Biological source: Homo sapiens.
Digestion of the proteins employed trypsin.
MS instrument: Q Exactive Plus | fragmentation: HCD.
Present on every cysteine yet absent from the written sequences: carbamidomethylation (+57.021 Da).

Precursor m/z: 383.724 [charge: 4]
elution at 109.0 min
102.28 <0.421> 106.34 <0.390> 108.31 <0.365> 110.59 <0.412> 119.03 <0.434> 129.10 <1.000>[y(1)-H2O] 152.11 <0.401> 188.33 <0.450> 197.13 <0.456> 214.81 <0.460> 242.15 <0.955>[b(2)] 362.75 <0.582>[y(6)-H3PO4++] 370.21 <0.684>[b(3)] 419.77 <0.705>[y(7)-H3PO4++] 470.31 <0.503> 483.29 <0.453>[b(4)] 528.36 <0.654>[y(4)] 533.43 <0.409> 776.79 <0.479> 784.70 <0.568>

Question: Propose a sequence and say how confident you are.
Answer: IQQLLNT[Phospho]LKRPK (99%)

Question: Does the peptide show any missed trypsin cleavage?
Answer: Number missed: 1, directly after K9.

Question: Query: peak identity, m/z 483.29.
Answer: The peak at m/z 483.29 is b(4): the first 4 residues (IQQL), charge 1+.

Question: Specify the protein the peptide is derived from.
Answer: Disco-interacting protein 2 homolog A (DIP2A, Q14689), residues 273 to 284 (not unique: other genes encoding it, 1).

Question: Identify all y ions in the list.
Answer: y4.